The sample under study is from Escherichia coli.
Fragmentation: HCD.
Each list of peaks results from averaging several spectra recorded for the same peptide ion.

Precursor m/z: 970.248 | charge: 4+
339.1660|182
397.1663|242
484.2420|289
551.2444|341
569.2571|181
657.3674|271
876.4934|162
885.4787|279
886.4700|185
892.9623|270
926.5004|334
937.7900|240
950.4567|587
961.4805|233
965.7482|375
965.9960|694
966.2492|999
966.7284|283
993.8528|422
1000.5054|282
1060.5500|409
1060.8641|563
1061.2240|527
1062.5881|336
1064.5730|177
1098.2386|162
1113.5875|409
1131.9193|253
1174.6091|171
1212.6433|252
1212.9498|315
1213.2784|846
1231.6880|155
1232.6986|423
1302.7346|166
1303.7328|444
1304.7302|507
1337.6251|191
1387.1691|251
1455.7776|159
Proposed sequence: QLN(+0.98)GATIAEPAPYRDIQGLEHFDKVIDIDQSPIGR (fairly high)
Calculated mass: 3876.9646 Da; Bonds covered: 12 of 34; Source protein: UvrABC system protein A (uvrA, P0A698); Order not shown by the fragments: Q1-L2, G4-A5, A8-E9, P10-F22, D23-K24, I28-D29, Q30-R35
What each peak is: 339.17 (b3-H2O); 397.17 (b4-NH3); 569.26 (b6-NH3); 657.37 (y6); 885.48 (y8); 886.47 (y8 iso1); 965.75 (parent-H2O^4); 966.00 (parent-NH3^4); 966.25 (parent-NH3^4 iso1); 993.85 (y26^3); 1000.51 (y9); 1060.55 (y28^3); 1098.24 (y29^3); 1113.59 (y10); 1131.92 (y30^3); 1174.61 (y32^3); 1212.64 (y11); 1212.95 (y33^3); 1213.28 (y33^3 iso1); 1455.78 (y13)